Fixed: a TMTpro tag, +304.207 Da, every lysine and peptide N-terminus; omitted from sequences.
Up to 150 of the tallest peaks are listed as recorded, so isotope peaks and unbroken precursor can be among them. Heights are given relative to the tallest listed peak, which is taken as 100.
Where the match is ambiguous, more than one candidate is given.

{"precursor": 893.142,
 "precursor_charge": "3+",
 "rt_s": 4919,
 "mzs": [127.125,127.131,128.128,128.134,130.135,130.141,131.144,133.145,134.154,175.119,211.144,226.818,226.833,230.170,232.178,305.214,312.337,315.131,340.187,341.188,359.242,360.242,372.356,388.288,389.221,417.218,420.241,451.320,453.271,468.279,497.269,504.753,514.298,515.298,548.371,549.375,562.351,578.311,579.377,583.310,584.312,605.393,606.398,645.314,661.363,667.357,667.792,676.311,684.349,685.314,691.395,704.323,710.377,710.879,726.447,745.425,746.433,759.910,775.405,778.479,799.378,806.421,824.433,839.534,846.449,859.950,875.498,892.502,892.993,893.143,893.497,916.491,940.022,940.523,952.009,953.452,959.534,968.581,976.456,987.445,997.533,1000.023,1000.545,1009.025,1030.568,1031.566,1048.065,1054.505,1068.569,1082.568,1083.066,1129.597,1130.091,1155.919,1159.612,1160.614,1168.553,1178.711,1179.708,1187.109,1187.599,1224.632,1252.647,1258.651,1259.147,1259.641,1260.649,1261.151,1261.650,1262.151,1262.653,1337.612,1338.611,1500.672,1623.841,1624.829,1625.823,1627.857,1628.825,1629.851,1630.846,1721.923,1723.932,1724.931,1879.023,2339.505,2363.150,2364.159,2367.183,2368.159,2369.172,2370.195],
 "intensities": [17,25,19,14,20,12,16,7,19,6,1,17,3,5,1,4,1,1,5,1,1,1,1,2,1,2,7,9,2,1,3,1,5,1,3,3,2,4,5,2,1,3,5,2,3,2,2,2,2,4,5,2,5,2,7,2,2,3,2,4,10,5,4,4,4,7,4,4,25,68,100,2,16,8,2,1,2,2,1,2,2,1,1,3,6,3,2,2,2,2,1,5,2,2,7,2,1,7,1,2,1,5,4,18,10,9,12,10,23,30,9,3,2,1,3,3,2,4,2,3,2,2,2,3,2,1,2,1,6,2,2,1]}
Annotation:
ion	m/z
y1	175.119
y4	514.298
y5	661.363
y6	775.405
y7	846.449
y8	959.534
y9	1030.568
y10	1159.612
y14	1879.023
y14(2+)	940.022
y15(2+)	997.533
y16(2+)	1048.065
y17(2+)	1129.597
b1	420.241
b2	583.310
b3	684.349
b4	799.378
b6	987.445
b7(2+)	710.377
b8(2+)	759.910
b9(2+)	824.433
b10(2+)	859.950
b11(2+)	916.491
b12(2+)	952.009
b13(2+)	1009.025
b14(2+)	1082.568
y4-NH3	497.269
b9-H2O	1629.851
b13-H2O(2+)	1000.023
precursor(3+)	893.143
PIE internal	340.187
cleaved tag	305.214
tag reporter	127.125
tag reporter	127.131
tag reporter	128.128
tag reporter	128.134
tag reporter	130.135
tag reporter	130.141
tag reporter	131.144
tag reporter	133.145
tag reporter	134.154
PIE internal M+1	341.188
y4 M+1	515.298
b2 M+1	584.312
b7(2+) M+1	710.879
y14(2+) M+1	940.523
y9 M+1	1031.566
b14(2+) M+1	1083.066
y17(2+) M+1	1130.091
y10 M+1	1160.614
b9-H2O M+1	1630.846
Interpretation: DYTDGMKVEALANFPIER
Match probability: 0.99
PTMs: only the fixed ones; Elemental formula: C107[13C]14H191N25[15N]4O36S; Calculated monoisotopic mass: 2676.4078 Da; Intensity explained: 45%; Backbone bonds with an ion: 14 of 17; Precursor neutral mass: 2676.404 Da; Residues the ladder does not order: G5-M6, P15-E17

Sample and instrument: Cleavage enzyme: trypsin. The mass spectrometer used for acquisition was Orbitrap Fusion Lumos.